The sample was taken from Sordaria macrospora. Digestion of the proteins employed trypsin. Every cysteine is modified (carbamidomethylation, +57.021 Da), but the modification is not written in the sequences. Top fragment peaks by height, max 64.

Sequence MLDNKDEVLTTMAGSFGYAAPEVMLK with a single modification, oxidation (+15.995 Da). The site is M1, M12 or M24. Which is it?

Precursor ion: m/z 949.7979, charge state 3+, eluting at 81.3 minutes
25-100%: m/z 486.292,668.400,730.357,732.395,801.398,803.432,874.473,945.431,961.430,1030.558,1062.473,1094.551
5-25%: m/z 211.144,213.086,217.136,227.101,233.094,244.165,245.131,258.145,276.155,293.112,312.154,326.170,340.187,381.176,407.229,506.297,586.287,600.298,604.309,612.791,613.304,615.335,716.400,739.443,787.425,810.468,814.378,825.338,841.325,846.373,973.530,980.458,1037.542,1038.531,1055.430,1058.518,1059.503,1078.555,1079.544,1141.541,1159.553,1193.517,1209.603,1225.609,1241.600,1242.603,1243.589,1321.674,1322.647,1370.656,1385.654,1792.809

M24, not M12, is consistent with y6 at 732.395, y7 at 803.432 and y10 at 1094.551. Judged by y6 at 732.395, y7 at 803.432 and y10 at 1094.551, the fit is to M24 and not to M1. The location is M24: MLDNKDEVLTTMAGSFGYAAPEVM(+15.99)LK.

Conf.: 0.90
Peak labels: 732.395 is y6, 1094.551 is y10, 803.432 is y7, 874.473 is y8, 945.431 is b8, 668.400 is y6-CH4SO, 1030.558 is y10-CH4SO, 1058.518 is b9, 1385.654 is y13, 1242.603 is b11-H2O, 407.229 is y3, 1241.600 is y11, 217.136 is a2, 1037.542 is y9, 1159.553 is b10, 810.468 is y8-CH4SO, 1321.674 is y13-CH4SO, 227.101 is int. PE, 973.530 is y9-CH4SO, 506.297 is y4, 612.791 is y11-NH3 2+, 326.170 is int. PEV, 586.287 is int. PEVM(+15.99)L, 1243.589 is b11-NH3, 1792.809 is b17-H2O, 846.373 is b7, 233.094 is int. TM, 1141.541 is b10-H2O, 245.131 is b2